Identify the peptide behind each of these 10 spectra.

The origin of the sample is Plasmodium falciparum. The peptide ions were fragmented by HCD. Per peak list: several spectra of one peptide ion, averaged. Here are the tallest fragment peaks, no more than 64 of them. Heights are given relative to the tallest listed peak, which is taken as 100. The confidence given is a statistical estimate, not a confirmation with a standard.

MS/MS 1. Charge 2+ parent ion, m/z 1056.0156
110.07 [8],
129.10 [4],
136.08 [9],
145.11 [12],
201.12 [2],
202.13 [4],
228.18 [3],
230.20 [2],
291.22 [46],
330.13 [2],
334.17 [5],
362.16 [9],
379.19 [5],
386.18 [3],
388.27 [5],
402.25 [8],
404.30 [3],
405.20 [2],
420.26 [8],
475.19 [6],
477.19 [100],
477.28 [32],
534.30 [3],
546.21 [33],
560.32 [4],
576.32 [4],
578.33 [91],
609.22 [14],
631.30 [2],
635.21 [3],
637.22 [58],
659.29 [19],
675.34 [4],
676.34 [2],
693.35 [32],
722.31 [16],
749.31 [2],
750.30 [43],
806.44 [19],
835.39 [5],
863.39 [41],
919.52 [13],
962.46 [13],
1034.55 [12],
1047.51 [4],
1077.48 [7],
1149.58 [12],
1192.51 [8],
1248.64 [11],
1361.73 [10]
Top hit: (itraq4)-GC(cam)DC(cam)ILVDDIIDTGEK(itraq4) - secure, 99%
Formula: C82[13C]6H147N21[15N]2O32S2; Order not fixed by the main ion series: none
Annotated peaks: 145.11: cleaved tag; 202.13: b1; 291.22: y1; 330.13: int. VDD; 334.17: a2; 362.16: b2; 402.25: y2-H2O; 420.26: y2; 477.19: b3; 477.28: y3; 560.32: y4-H2O; 578.33: y4; 609.22: a4; 637.22: b4; 675.34: y5-H2O; 693.35: y5; 722.31: a5; 750.30: b5; 806.44: y6; 835.39: a6; 863.39: b6; 919.52: y7; 962.46: b7; 1034.55: y8; 1047.51: precursor-NH3++; 1077.48: b8; 1149.58: y9; 1192.51: b9; 1248.64: y10; 1361.73: y11

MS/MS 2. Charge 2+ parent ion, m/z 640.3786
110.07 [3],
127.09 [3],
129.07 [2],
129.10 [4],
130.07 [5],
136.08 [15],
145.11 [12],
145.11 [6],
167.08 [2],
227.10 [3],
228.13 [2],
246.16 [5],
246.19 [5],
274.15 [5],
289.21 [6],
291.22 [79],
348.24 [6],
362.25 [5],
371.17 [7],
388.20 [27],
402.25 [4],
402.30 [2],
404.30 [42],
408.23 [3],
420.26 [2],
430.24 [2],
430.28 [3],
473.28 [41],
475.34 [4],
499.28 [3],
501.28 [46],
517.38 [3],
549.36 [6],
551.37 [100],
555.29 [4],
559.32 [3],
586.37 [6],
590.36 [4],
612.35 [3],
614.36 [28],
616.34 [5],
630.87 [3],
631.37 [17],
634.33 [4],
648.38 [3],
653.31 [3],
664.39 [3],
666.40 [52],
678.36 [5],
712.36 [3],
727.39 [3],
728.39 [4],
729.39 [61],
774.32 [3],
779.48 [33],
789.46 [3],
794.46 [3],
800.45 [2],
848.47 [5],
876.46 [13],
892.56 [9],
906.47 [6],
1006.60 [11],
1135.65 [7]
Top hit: (itraq4)-ENLLDFIK(itraq4) - secure, 99%
Formula: C54[13C]6H98N12[15N]2O16; Order not fixed by the main ion series: none
Annotated peaks: 145.11: cleaved tag; 228.13: int. NL; 246.16: a1; 274.15: b1; 291.22: y1; 371.17: b2-NH3; 388.20: b2; 404.30: y2; 473.28: a3; 501.28: b3; 551.37: y3; 586.37: a4; 614.36: b4; 631.37: precursor-H2O++; 648.38: y4-H2O; 666.40: y4; 712.36: b5-NH3; 729.39: b5; 779.48: y5; 848.47: a6; 876.46: b6; 892.56: y6; 1006.60: y7

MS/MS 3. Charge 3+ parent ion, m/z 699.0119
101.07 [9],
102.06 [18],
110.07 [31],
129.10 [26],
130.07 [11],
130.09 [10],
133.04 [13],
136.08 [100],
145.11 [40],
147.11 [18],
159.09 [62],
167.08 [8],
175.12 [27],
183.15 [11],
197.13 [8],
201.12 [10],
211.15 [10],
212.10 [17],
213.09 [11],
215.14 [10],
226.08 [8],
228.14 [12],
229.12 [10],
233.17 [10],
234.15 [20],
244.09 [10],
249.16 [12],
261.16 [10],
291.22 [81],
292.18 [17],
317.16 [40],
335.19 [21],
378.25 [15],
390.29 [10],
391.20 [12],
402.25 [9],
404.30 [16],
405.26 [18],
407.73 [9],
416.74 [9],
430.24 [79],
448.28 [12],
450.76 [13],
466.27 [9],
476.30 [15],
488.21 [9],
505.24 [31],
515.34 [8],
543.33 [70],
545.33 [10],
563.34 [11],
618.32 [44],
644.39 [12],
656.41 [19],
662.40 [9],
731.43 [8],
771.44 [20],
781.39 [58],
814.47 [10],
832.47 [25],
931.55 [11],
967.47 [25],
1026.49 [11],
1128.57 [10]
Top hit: (itraq4)-GDIIIDGGNEWYINSER - secure, 99%
Formula: C89[13C]3H139N24[15N]O31; Order not fixed by the main ion series: G1-D2, G7-E10, S15-E16
Annotated peaks: 102.06: immonium E; 136.08: immonium Y; 145.11: cleaved tag; 159.09: immonium W; 175.12: y1; 201.12: int. DI-CO; 226.08: int. NE-H2O; 228.14: int. IN; 229.12: int. DI; 244.09: int. NE; 317.16: b2; 391.20: y3; 402.25: a3; 430.24: b3; 488.21: y4-NH3; 505.24: y4; 515.34: a4; 543.33: b4; 618.32: y5; 656.41: b5; 771.44: b6; 781.39: y6; 967.47: y7; 1128.57: b10

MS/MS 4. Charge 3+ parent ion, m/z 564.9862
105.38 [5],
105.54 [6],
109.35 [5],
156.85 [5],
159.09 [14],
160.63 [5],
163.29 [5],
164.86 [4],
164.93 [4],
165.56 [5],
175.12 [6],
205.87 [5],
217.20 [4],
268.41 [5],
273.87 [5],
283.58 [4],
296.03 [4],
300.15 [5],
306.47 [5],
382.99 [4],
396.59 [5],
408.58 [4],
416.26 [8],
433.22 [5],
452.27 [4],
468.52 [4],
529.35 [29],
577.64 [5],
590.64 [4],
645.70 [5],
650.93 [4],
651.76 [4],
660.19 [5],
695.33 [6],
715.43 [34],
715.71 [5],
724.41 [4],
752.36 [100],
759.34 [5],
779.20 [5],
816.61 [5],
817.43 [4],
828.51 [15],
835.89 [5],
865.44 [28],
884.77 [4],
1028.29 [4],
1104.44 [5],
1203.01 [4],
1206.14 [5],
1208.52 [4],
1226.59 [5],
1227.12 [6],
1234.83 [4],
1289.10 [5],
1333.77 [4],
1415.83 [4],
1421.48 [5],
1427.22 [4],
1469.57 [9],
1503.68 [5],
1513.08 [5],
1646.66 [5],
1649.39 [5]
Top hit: (itraq4)-ASLIWIIGEYVER - secure, 99%
Formula: C77[13C]3H125N18[15N]O21; Order not fixed by the main ion series: A1-L3, E9-E12
Annotated peaks: 159.09: immonium W; 175.12: y1; 300.15: int. IGE; 416.26: b3; 433.22: y7++; 529.35: b4; 695.33: y5; 715.43: b5; 752.36: y6; 828.51: b6; 865.44: y7

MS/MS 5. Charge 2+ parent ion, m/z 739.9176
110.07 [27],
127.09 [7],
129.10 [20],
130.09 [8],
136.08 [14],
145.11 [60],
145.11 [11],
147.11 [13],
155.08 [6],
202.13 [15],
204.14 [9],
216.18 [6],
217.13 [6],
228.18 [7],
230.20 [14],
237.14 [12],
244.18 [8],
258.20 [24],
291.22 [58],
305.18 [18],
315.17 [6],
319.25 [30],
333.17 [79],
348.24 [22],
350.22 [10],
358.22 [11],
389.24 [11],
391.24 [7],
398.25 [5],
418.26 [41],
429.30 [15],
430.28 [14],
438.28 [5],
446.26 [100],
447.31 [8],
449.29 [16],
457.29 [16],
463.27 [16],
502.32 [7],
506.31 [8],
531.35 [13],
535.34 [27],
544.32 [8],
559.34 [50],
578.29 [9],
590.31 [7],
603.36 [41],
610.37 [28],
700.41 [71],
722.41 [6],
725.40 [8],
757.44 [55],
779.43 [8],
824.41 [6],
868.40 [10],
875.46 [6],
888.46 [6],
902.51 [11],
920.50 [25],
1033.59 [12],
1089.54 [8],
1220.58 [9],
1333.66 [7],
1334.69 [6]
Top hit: (itraq4)-GMILYGPPGTGK(itraq4) - secure, 99%
Formula: C62[13C]6H111N15[15N]2O17S; Order not fixed by the main ion series: none
Annotated peaks: 127.09: int. GP-CO; 136.08: immonium Y; 145.11: cleaved tag; 155.08: int. GP; 202.13: b1; 291.22: y1; 305.18: a2; 333.17: b2; 348.24: y2; 358.22: int. MIL; 418.26: a3; 446.26: b3; 449.29: y3; 506.31: y4; 531.35: a4; 559.34: b4; 603.36: y5; 700.41: y6; 722.41: b5; 757.44: y7; 779.43: b6; 920.50: y8; 1033.59: y9

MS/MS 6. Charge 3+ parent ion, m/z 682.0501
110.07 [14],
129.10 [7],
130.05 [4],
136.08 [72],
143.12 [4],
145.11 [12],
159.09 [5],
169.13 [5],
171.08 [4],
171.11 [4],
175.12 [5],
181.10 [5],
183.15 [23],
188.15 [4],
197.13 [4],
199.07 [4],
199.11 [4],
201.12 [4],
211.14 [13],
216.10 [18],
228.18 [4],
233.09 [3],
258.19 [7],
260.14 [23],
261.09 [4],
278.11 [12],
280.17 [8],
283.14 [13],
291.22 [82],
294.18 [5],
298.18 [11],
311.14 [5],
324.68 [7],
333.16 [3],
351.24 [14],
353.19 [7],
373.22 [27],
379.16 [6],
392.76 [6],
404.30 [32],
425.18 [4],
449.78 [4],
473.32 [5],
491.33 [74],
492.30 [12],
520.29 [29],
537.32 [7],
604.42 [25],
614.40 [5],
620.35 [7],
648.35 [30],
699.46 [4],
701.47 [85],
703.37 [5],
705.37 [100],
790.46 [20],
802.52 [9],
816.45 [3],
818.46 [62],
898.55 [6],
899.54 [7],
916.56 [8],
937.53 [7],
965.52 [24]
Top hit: (itraq4)-DIFQGLFYNTPLSIK(itraq4) - secure, 99%
Formula: C92[13C]6H150N20[15N]2O25; Order not fixed by the main ion series: none
Annotated peaks: 136.08: immonium Y; 143.12: int. GL-CO; 145.11: cleaved tag; 171.11: int. GL; 181.10: int. TP-H2O; 183.15: int. PL-CO; 199.11: int. TP; 201.12: int. LS; 211.14: int. PL; 216.10: int. NT; 260.14: b1; 278.11: int. YN; 280.17: int. PLS-H2O; 283.14: int. FY-CO; 291.22: y1; 298.18: int. PLS; 311.14: int. FY; 333.16: int. FQG; 351.24: y5++; 373.22: b2; 379.16: int. YNT; 392.76: y6-H2O++; 404.30: y2; 425.18: int. FYN; 449.78: y7-H2O++; 473.32: y3-H2O; 491.33: y3; 492.30: a3; 520.29: b3; 604.42: y4; 620.35: a4; 648.35: b4; 701.47: y5; 705.37: b5; 790.46: a6; 802.52: y6; 818.46: b6; 898.55: y7-H2O; 899.54: y7-NH3; 916.56: y7; 937.53: a7; 965.52: b7

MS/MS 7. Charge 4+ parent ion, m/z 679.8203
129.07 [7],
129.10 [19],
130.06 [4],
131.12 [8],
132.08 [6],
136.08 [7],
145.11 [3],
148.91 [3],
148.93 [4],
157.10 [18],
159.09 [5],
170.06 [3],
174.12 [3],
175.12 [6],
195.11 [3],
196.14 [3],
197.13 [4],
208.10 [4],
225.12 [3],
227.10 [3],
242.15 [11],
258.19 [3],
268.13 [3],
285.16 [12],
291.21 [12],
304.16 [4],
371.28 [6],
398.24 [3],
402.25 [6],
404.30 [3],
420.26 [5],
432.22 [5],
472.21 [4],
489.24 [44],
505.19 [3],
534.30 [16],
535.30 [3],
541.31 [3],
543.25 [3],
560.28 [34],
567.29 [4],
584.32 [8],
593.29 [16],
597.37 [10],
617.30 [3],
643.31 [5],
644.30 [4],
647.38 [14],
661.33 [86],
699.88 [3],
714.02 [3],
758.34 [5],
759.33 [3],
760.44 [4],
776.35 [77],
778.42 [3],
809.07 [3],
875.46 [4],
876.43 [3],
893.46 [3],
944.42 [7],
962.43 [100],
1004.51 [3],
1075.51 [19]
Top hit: (itraq4)-EVMVDDRLVT(ph)MQIWDTAGQER - secure, 99%
Formula: C109[13C]3H183N31[15N]O40PS2; Order not fixed by the main ion series: E1-Q12
Annotated peaks: 129.07: int. AG; 145.11: cleaved tag; 159.09: immonium W; 175.12: y1; 242.15: int. QI; 304.16: y2; 432.22: y3; 472.21: y4-NH3; 489.24: y4; 543.25: y5-NH3; 560.28: y5; 593.29: y10-H2O++; 643.31: y6-H2O; 644.30: y6-NH3; 661.33: y6; 759.33: y7-NH3; 776.35: y7; 893.46: y15-H3PO4++; 944.42: y8-H2O; 962.43: y8; 1075.51: y9

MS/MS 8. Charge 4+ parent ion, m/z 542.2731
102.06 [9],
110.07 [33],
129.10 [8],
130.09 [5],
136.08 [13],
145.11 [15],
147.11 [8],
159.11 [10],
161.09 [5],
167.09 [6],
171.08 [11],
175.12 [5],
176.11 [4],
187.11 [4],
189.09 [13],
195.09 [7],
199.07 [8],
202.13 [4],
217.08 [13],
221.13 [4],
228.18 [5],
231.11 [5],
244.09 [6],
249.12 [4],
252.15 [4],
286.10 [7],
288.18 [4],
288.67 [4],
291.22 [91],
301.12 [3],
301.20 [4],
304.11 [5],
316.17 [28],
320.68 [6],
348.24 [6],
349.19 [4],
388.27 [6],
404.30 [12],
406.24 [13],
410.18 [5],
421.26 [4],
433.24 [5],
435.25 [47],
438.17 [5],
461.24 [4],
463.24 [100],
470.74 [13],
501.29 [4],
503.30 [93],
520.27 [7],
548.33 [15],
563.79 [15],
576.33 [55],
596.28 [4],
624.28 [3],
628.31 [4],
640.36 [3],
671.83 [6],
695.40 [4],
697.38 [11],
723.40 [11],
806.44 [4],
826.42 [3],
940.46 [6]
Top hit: (itraq4)-GNFLFTSESVNEGHPDK(itraq4) - secure, 99%
Formula: C90[13C]6H144N24[15N]2O31; Order not fixed by the main ion series: none
Annotated peaks: 102.06: immonium E; 110.07: immonium H; 145.11: cleaved tag; 159.11: int. SV-CO; 161.09: int. TS-CO; 167.09: int. GH-CO; 171.08: int. TS-H2O; 187.11: int. SV; 189.09: int. TS; 195.09: int. GH; 199.07: int. SE-H2O; 202.13: b1; 217.08: int. SE; 221.13: int. FT-CO; 231.11: int. FT-H2O; 244.09: int. NE; 249.12: int. FT; 252.15: y3++; 286.10: int. SES-H2O; 288.18: a2; 291.22: y1; 301.12: int. NEG; 304.11: int. SES; 316.17: b2; 320.68: y4++; 349.19: y5++; 406.24: y2; 435.25: a3; 438.17: int. NEGH; 463.24: b3; 470.74: y7++; 503.30: y3; 520.27: y8++; 548.33: a4; 563.79: y9++; 576.33: b4; 628.31: y10++; 640.36: y4; 671.83: y11++; 695.40: a5; 697.38: y5; 723.40: b5; 806.44: b6-H2O; 826.42: y6; 940.46: y7

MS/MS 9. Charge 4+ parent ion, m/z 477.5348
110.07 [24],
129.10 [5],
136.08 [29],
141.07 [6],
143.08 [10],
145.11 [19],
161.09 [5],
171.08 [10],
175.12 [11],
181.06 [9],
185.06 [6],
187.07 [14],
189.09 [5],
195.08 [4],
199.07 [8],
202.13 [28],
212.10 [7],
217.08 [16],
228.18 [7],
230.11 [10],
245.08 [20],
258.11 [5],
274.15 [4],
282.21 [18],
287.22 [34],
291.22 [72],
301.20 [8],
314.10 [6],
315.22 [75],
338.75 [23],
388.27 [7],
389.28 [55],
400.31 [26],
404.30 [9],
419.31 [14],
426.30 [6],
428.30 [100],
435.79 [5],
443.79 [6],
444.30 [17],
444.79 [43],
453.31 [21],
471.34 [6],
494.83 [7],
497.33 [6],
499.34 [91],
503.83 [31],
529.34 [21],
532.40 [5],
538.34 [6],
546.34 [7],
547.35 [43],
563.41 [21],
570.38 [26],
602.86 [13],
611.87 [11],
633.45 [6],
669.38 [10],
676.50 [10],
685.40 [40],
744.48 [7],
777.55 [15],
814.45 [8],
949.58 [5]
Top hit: (itraq4)-GILAADESTQTIK(itraq4)K(itraq4) - secure, 99%
Formula: C75[13C]9H147N20[15N]3O26; Order not fixed by the main ion series: none
Annotated peaks: 143.08: int. AA; 145.11: cleaved tag; 161.09: int. ST-CO; 171.08: int. ST-H2O; 187.07: int. AD; 189.09: int. ST; 199.07: int. ES-H2O; 202.13: b1; 212.10: int. TQ-H2O; 217.08: int. ES; 230.11: int. TQ; 245.08: int. DE; 258.11: int. AAD; 282.21: y2++; 287.22: a2; 291.22: y1; 315.22: b2; 338.75: y3++; 389.28: y4++; 400.31: a3; 428.30: b3; 444.30: y5-H2O++; 444.79: y5-NH3++; 453.31: y5++; 471.34: a4; 494.83: y6-H2O++; 499.34: b4; 503.83: y6++; 538.34: y7-H2O++; 547.35: y7++; 563.41: y2; 570.38: b5; 602.86: y8-H2O++; 611.87: y8++; 669.38: y9++; 676.50: y3; 685.40: b6; 777.55: y4; 814.45: b7

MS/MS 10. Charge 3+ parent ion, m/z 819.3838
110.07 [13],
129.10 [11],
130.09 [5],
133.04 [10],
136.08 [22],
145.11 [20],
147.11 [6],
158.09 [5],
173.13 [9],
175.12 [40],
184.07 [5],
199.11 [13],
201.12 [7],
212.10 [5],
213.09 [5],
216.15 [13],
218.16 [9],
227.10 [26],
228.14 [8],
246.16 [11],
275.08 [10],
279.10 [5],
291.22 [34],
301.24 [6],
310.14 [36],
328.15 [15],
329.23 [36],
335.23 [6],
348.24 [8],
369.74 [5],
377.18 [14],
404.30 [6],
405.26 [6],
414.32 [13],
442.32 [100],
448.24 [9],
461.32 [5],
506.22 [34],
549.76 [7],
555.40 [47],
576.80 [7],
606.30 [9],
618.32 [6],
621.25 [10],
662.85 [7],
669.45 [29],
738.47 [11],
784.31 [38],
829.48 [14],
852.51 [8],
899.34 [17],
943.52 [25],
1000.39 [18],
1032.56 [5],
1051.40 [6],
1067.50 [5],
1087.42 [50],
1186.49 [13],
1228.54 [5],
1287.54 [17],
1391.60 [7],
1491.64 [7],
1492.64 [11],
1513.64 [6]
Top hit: (itraq4)-AILINC(cam)NPETVSTDYDESDR - secure, 99%
Formula: C99[13C]3H162N27[15N]O40S; Order not fixed by the main ion series: P8-E9, S18-D19
Annotated peaks: 133.04: immonium C(cam); 136.08: immonium Y; 145.11: cleaved tag; 158.09: y1-NH3; 173.13: int. TV-CO; 175.12: y1; 199.11: int. PE-CO; 201.12: int. TV; 212.10: int. NP; 216.15: b1; 227.10: int. PE; 228.14: int. IN; 275.08: int. NC(cam); 279.10: int. DY; 301.24: a2; 310.14: int. PET-H2O; 328.15: int. PET; 329.23: b2; 377.18: y3; 414.32: a3; 442.32: b3; 506.22: y4; 555.40: b4; 621.25: y5; 669.45: b5; 784.31: y6; 829.48: b6; 899.34: y7; 943.52: b7; 1000.39: y8; 1087.42: y9; 1186.49: y10; 1287.54: y11; 1513.64: y13